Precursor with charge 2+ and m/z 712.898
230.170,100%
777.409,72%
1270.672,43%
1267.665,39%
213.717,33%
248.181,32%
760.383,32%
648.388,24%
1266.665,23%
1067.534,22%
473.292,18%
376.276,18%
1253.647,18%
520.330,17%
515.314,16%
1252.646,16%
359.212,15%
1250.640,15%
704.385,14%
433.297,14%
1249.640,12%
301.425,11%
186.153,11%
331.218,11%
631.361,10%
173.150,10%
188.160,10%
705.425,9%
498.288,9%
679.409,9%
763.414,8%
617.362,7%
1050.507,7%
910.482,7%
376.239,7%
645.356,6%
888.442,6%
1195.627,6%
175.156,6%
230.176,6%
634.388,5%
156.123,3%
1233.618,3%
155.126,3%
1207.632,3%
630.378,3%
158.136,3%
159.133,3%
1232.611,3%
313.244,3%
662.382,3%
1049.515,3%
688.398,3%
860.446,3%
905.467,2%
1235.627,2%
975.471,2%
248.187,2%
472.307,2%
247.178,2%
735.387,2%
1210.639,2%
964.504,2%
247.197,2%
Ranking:
1. [TMT6plex]-ERFDQSGK[TMT6plex]	99%
Mods: a TMT 6/10/11-plex tag on the N-terminus and a TMT 6/10/11-plex tag on K8
Matched intensity: 49%
Backbone bonds with an ion: 7 of 7
Taxon: Mus musculus
Measured neutral mass: 1423.781 Da
Annotation:
| m/z | ion |
|---|---|
| 230.170 | whole tag |
| 331.218 | a1 |
| 359.212 | b1 |
| 376.276 | y1 |
| 433.297 | y2 |
| 498.288 | b2-17 |
| 515.314 | b2 |
| 520.330 | y3 |
| 630.378 | y4-18 |
| 631.361 | y4-17 |
| 634.388 | a3 |
| 645.356 | b3-17 |
| 648.388 | y4 |
| 662.382 | b3 |
| 704.385 | p-17^2+ |
| 760.383 | b4-17 |
| 763.414 | y5 |
| 777.409 | b4 |
| 888.442 | b5-17 |
| 905.467 | b5 |
| 910.482 | y6 |
| 975.471 | b6-17 |
| 1049.515 | b7 |

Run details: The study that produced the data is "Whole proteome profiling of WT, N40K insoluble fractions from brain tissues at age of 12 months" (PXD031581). The material is from Mus musculus. Conditions of this sample: run type: fraction series; material: hippocampus; time: 12 months of age; extract: RIPA-insoluble fraction (8 M urea, 2% SDS); tmt mix: wild type and N40K transgenic; fraction: 35. The proteins were cleaved with trypsin. Instrument: Q Exactive HF; fragmentation: HCD.